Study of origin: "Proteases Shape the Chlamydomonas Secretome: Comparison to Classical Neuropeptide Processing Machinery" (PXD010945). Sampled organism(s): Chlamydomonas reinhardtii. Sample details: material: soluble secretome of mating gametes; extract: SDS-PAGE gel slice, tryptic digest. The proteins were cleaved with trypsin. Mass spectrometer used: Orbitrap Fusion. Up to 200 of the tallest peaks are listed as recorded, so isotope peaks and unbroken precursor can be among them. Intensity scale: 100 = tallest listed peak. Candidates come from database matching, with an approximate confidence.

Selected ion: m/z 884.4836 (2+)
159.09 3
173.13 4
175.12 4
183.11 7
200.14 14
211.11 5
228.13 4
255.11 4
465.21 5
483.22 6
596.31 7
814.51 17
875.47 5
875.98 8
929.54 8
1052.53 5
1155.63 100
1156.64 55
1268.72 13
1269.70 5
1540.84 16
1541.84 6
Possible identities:
* QVGSQLPEDGIAALLTR [strong]
Modifications: none | Mass error: -0.0 ppm | Share of listed intensity explained: 87% | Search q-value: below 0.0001 | Species: Chlamydomonas reinhardtii | Stretches of unproven order: Q1-V2, G3-Q5, P7-E8, G10-T16
Fragment assignments: {"175.12": "y(1)", "814.51": "y(8)", "929.54": "y(9)", "1155.63": "y(11)", "1268.72": "y(12)", "1540.84": "y(15)", "228.13": "b(2)", "211.11": "b(2)-17", "483.22": "b(5)-17", "596.31": "b(6)-17", "200.14": "a(2)", "875.47": "p-18(2+)", "1156.64": "y(11) isotope", "1541.84": "y(15) isotope"}